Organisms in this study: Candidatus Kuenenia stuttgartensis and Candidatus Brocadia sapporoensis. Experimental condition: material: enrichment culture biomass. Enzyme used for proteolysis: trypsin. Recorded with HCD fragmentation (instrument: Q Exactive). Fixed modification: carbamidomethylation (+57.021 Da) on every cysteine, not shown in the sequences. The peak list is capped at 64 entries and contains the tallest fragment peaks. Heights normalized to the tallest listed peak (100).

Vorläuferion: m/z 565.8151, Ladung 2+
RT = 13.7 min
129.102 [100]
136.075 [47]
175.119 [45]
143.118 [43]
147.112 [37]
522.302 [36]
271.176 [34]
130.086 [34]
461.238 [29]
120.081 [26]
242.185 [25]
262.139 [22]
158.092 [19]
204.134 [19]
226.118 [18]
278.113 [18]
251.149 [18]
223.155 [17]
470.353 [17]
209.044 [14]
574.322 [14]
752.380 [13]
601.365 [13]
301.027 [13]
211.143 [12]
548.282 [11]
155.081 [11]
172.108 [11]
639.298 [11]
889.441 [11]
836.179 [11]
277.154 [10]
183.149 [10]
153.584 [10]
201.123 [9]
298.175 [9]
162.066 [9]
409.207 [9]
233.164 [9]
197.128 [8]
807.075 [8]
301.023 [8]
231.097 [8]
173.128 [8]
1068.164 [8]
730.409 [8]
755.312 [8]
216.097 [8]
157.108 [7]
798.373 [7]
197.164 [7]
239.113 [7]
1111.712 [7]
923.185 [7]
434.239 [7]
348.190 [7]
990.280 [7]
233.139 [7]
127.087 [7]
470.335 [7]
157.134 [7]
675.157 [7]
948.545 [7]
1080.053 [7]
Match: KLHITEFDK, very strong
Formula: C52H83N13O15 | Calculated monoisotopic mass: 1129.6132 Da | Precursor mass error: +2.2 ppm | Share of listed intensity explained: 28% | Backbone bonds with an ion: 6 of 8 | Source protein: Regulator of nucleoside diphosphate kinase (rnk, Q1PZ96) | Location: 6-14 | Observed mass: 1129.616 Da
Ions assigned: 120.081: F immonium, 129.102: y1-H2O, 130.086: y1-NH3, 147.112: y1, 242.185: b2, 262.139: y2, 409.207: y3, 639.298: y5, 752.380: y6, 889.441: y7